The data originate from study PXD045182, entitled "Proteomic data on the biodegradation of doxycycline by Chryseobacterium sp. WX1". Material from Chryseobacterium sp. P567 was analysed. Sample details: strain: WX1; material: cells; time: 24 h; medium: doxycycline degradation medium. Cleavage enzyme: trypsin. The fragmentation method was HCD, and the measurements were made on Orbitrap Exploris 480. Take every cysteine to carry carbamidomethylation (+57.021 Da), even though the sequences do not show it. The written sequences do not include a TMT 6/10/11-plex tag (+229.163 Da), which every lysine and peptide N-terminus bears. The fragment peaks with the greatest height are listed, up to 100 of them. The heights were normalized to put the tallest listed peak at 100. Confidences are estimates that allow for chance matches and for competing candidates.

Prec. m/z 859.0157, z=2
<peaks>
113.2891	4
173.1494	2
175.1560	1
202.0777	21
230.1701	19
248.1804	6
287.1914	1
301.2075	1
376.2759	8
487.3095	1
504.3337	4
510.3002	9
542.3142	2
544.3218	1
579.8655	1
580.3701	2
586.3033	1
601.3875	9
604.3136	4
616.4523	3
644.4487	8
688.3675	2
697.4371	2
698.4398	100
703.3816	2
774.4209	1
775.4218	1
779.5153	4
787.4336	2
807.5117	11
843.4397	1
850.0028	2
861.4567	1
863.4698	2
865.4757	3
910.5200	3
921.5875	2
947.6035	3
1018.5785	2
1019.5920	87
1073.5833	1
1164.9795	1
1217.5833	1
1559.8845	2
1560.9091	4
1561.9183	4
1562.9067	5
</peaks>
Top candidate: GKYPDPPQK, 99%
Modifications: only the fixed ones; Formula: C71[13C]12H132N15[15N]3O20; Backbone bonds with an ion: 7 of 8; Stretches of unproven order: P4-D5
Fragment annotation:
* 698.4398 = y4
* 1019.5920 = b5
* 230.1701 = whole tag
* 807.5117 = b3
* 601.3875 = y3
* 510.3002 = b5²⁺
* 644.4487 = b2
* 376.2759 = y1
* 779.5153 = a3
* 504.3337 = y2
* 910.5200 = y6
* 616.4523 = a2
* 850.0028 = precursor-H2O²⁺
* 487.3095 = y2-NH3
* 287.1914 = b1
* 1073.5833 = y7